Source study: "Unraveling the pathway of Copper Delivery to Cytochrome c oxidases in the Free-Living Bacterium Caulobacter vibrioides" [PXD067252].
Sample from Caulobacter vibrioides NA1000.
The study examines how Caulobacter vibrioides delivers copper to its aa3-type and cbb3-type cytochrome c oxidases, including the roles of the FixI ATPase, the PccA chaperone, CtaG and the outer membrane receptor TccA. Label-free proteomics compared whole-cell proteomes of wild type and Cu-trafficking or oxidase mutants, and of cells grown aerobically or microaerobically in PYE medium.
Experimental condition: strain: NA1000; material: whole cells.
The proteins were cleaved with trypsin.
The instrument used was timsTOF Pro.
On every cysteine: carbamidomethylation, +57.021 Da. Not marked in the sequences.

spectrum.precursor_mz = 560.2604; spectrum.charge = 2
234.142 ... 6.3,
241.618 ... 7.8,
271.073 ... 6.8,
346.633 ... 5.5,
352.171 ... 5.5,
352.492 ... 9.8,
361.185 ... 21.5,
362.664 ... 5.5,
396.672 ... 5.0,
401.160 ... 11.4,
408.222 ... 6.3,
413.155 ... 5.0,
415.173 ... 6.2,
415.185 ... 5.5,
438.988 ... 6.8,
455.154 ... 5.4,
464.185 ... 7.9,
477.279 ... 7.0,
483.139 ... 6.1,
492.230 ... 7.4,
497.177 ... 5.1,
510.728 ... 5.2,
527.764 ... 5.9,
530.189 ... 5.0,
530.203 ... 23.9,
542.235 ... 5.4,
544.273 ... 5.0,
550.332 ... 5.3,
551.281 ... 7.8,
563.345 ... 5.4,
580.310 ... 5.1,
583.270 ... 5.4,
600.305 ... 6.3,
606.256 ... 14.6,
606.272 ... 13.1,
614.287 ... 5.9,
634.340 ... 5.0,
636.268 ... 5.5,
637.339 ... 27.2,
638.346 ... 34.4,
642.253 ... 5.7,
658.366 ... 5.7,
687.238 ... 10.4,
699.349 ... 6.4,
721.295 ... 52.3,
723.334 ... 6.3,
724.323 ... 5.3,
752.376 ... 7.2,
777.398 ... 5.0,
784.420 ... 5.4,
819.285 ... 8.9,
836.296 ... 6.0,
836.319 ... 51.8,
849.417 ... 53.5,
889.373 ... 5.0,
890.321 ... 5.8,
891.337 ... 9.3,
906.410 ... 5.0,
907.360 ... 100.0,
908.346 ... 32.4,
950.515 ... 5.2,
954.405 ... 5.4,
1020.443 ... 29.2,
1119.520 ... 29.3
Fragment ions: 361.185 y3 | 492.230 y4 | 606.272 y5 | 721.295 y6 | 836.319 y7 | 907.360 y8 | 1020.443 y9 | 510.728 y9^2+ | 819.285 y7-NH3 | 890.321 y8-NH3 | 1119.520 parent | 415.185 int LADD
Suggested sequence: VLADDNMEGR [confident]
Modifications: none
Intensity explained: 41%
Taxon: Caulobacter vibrioides
Neutral mass: 1118.506 Da
Residues the ladder does not order: E8-R10